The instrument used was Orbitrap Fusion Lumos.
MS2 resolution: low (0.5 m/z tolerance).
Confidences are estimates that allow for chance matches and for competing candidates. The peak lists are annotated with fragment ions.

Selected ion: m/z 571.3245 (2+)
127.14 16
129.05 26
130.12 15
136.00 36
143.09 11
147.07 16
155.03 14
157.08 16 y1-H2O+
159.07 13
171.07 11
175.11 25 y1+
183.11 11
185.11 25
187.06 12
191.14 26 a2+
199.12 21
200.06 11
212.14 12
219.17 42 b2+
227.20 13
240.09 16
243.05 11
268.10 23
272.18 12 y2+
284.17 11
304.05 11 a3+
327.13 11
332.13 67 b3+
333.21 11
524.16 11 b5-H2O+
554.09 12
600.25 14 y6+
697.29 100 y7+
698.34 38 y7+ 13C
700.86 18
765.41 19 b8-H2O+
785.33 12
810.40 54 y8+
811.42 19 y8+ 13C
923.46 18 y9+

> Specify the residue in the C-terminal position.
Arginine (R).

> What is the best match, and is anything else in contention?
- M(ox)AILPGLASPR (confidence 99%)

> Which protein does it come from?
N-acetylaspartylglutamate synthase A (Rimkla, Q6PFX8), residues 311 to 321.

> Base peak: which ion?
At m/z 697.29 the ion is y7+, which denotes the last 7 residues (PGLASPR), charge 1+.